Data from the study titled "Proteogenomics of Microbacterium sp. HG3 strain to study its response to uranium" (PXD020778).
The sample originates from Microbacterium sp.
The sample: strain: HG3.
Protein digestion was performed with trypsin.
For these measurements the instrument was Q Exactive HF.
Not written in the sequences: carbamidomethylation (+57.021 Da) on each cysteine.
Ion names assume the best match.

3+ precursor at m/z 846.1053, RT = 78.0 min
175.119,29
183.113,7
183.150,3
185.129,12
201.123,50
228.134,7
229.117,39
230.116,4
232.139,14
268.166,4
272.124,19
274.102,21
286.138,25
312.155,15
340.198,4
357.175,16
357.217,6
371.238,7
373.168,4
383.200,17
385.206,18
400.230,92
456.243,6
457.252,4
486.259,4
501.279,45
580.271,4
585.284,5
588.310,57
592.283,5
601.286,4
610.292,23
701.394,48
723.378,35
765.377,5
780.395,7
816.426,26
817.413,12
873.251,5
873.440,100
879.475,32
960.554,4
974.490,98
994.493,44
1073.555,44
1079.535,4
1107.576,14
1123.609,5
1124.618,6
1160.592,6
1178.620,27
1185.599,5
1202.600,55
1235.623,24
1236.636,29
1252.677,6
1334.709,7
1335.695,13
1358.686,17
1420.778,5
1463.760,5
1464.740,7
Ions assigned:
- 175.119: y1
- 232.139: y2
- 400.230: y4
- 501.279: y5
- 588.310: y6
- 701.394: y7
- 816.426: y8
- 873.440: y9
- 974.490: y10
- 1073.555: y11
- 1202.600: y12
- 1358.686: y14
- 230.116: b2
- 610.292: b6
- 723.378: b7
- 780.395: b8
- 879.475: b9
- 994.493: b10
- 1107.576: b11
- 1178.620: b12
- 1235.623: b13
- 1334.709: b14
- 1463.760: b15
- 383.200: y4-NH3
- 592.283: b6-H2O
- 1160.592: b12-H2O
- 183.113: int. VT-H2O
- 185.129: int. LA
- 201.123: int. VT
- 228.134: int. AGV
- 229.117: int. DL
- 272.124: int. GVD
- 274.102: int. TGD
- 286.138: int. GVE
- 357.175: int. DLAG
- 385.206: int. IGVD
- 1236.636: b13 isotope
Top hit: TQGHSVIGVDLAGVEVTGDLSTPAGR
Assignment confidence: very high, 99%
PTMs: none
Theoretical neutral mass: 2535.2929 Da
Mass error: +0.5 ppm
Share of listed intensity explained: 88%
Bonds covered: 20 of 25